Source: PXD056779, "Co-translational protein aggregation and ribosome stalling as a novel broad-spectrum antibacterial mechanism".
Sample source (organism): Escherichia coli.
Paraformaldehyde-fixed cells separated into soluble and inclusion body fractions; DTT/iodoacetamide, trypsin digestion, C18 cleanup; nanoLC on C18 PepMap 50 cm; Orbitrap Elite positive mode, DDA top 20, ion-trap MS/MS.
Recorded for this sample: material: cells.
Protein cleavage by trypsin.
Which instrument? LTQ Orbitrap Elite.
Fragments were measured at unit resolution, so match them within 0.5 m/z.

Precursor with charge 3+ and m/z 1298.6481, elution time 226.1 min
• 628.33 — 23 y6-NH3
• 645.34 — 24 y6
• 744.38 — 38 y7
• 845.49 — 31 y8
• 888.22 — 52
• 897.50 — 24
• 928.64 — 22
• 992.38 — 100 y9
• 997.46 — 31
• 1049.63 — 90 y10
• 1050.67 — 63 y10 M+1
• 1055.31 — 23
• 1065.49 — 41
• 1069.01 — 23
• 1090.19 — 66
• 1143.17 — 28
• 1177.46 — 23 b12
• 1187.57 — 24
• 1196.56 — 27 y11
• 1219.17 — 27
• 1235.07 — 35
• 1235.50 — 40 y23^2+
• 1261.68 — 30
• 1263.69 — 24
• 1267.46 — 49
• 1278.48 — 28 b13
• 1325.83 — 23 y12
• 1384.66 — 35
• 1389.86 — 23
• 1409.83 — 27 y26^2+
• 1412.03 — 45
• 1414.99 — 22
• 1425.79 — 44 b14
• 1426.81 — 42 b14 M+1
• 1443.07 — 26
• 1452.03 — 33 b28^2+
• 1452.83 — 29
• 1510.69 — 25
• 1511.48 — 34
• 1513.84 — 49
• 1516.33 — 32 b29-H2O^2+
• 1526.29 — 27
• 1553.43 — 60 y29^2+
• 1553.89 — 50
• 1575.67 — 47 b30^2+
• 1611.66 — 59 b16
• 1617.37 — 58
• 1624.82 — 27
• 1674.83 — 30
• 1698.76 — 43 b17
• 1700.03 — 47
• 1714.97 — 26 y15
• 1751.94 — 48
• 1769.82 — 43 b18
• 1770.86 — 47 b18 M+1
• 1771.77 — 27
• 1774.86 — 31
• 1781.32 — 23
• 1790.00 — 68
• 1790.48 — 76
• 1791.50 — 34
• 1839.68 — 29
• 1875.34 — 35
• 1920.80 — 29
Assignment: YVGLN(+0.98)GAIVGMTTFGESAPAELLFEEFGFTVDNVVAK (more likely than not, 75%)
Observed mass: 3892.922 Da